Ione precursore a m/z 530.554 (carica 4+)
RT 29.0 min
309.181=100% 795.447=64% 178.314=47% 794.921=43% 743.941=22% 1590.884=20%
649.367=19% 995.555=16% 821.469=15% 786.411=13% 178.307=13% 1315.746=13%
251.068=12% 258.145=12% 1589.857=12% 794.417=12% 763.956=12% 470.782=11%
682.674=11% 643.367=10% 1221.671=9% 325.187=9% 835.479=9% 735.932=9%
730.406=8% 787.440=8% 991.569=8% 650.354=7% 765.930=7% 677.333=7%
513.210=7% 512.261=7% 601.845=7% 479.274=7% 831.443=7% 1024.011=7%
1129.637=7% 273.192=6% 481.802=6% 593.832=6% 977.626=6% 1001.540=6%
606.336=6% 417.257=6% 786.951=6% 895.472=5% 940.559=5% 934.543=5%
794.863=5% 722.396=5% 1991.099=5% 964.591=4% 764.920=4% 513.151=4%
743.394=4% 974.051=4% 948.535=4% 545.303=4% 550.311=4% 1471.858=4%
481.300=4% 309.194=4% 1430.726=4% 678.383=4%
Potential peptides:
1. LGAEVYHTLKGVIKDKYGK, high, 99%
Explained intensity: 20%
Cleavages seen: 9 of 18
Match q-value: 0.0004
From protein: Gamma-enolase (ENO2, P09104)
Residues: 184-202
Neutral mass: 2118.187 Da
Annotated peaks: 479.274 [z4], 593.832 [c11^2+], 643.367 [c12^2+], 650.354 [c6], 722.396 [z6], 735.932 [z13^2+], 743.941 [y13^2+], 763.956 [c14^2+], 821.469 [c15^2+], 835.479 [z7], 934.543 [z8], 991.569 [z9], 995.555 [c18^2+], 1001.540 [c9], 1129.637 [c10], 1471.858 [z13+1], 1991.099 [z18+1]

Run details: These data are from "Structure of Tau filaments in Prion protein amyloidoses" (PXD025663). The sample was prepared from Homo sapiens. Sarkosyl-insoluble Tau from frontal cortex grey matter; urea denaturation, TCEP/chloroacetamide, trypsin/Lys-C digestion, Sep-Pak cleanup; 90 min nanoLC on 25 cm EasySpray C18, Orbitrap Fusion Lumos DDA with CID or EThcD/HCD decision tree. Sample conditions: material: frontal cortex; clinical group: Alzheimer disease; extract: sarkosyl-insoluble Tau fraction. Digestion of the proteins employed trypsin. MS/MS on Orbitrap Fusion Lumos, fragmentation by EThcD.